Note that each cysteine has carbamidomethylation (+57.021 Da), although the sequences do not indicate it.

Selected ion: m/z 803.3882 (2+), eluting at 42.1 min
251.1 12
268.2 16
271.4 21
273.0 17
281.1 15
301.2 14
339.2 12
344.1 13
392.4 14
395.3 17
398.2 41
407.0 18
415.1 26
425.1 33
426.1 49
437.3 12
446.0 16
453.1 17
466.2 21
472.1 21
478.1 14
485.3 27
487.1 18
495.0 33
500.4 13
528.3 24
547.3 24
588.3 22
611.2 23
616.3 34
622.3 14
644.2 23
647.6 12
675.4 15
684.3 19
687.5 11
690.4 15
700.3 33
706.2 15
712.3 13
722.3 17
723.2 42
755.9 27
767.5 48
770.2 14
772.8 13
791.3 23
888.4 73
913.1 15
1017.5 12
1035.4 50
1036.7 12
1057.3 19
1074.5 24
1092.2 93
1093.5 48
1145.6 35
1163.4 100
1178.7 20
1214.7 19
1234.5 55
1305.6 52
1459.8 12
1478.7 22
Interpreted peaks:
616.3,y6
888.4,y9 +SNA
1035.4,y10 +F
1163.4,y12 +AG
1234.5,y13 +A
1305.6,y14 +A
301.2,b4
1459.8,b17
1074.5,y11-H2O
425.1,b6-H2O
700.3,b9-H2O
273.0,a4
344.1,a5
415.1,a6
Rank 1: GSGVAAAGFSNASHSGTK, probability 99%
PTMs: none | Chemical formula: C66H104N22O25 | Backbone bonds with an ion: 7 of 17 | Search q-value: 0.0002 | Observed mass: 1604.762 Da | Order not shown by the fragments: G1-V4, A7-G8, S10-A12, S13-T17

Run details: The sample under study is from Leishmania donovani. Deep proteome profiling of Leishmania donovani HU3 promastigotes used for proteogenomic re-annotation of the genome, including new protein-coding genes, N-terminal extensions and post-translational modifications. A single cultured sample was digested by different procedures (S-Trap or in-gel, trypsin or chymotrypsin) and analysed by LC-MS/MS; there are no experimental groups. Experimental condition: strain: HU3; material: promastigote cells; time: mid-logarithmic growth phase; medium: RPMI with 10% fetal bovine serum and hemin. Protease for the digest: trypsin. Spectra from LTQ Orbitrap Velos. Low-resolution MS/MS; allow 0.5 m/z on fragment masses.